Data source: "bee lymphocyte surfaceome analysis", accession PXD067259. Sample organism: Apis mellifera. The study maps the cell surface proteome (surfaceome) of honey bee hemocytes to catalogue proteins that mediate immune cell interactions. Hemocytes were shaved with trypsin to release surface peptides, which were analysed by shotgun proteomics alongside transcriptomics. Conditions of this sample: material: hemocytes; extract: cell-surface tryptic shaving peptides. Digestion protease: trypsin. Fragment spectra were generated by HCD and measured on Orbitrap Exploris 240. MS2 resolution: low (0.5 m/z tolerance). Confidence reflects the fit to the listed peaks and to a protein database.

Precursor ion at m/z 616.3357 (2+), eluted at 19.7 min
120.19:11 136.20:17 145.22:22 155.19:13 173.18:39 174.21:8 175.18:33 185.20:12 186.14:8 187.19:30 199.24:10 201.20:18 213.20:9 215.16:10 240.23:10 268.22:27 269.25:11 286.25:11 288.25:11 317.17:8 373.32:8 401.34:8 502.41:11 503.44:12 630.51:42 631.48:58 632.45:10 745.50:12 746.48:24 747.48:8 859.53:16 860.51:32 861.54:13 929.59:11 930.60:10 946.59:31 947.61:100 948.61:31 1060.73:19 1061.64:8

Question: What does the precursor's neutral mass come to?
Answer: With 1.00728 as the proton mass, (m/z − 1.00728) × 2 = 1230.657 Da.

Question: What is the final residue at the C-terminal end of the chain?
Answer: Arginine [R].

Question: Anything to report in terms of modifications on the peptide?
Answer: No, none to report.

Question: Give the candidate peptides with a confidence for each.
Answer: {"ATISNDGATILR": 0.99}

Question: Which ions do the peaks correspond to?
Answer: 145.22: a2, 155.19: b2-H2O, 173.18: b2, 175.18: y1, 268.22: b3-H2O, 286.25: b3, 288.25: y2, 373.32: b4, 401.34: y3, 502.41: y4, 630.51: y6, 745.50: y7, 859.53: y8, 929.59: y9-NH3, 946.59: y9

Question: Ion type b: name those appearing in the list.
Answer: b2, b3 and b4.

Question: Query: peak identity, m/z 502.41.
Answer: Ion: y4. m/z: 502.41. Corresponds to the last 4 residues (TILR), charge 1+.